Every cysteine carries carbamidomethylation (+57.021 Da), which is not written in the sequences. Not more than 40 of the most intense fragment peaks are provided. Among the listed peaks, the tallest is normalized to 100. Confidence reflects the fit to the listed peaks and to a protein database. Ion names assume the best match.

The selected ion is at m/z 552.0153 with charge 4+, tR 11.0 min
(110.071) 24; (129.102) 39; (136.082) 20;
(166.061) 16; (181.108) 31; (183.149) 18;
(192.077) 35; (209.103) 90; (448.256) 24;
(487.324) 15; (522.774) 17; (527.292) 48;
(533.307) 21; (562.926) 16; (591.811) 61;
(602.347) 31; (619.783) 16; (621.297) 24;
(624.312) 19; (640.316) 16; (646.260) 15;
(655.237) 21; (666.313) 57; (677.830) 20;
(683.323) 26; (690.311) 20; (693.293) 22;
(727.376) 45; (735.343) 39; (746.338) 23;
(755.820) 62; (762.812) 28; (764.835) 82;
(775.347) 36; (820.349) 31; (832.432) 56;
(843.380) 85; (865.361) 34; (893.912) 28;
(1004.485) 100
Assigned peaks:
- 487.324: y4
- 602.347: y5
- 832.432: y7
- 1004.485: y9
- 624.312: y11++
- 746.338: y13++
- 843.380: y15++
- 893.912: y16++
- 666.313: y18+++
- 209.103: b2
- 129.102: y1-H2O
- 181.108: a2
- 621.297: PLTHGD internal
- 110.071: immonium H
Best hit: AHPLTHGDEDKGDTEDQLVK (prob. 90%)
Mods: none
Chemical formula: C92H145N27O36
Theoretical neutral mass: 2204.0346 Da
Mass error: -1.1 ppm
Bonds covered: 9 of 19
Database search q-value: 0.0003
From protein: tRNA 4-demethylwyosine synthase (AdoMet-dependent) (PPAR00522_LOCUS16277, A0A7S0V940)
Location: 276-295
Observed mass: 2204.032 Da
Stretches of unproven order: A1-H2, P3-L4, H6-G7, D8-E9, D10-K11, G12-D13, T14-E15, Q17-K20

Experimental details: The sample was sourced from Polytomella sp. SAG 198.80. Sample conditions: strain: SAG 198.80; material: cells; medium: HBP medium with butyrate (1 gC/L); time: exponential growth phase. The digest was prepared with trypsin. The mass spectrometer was Q Exactive HF.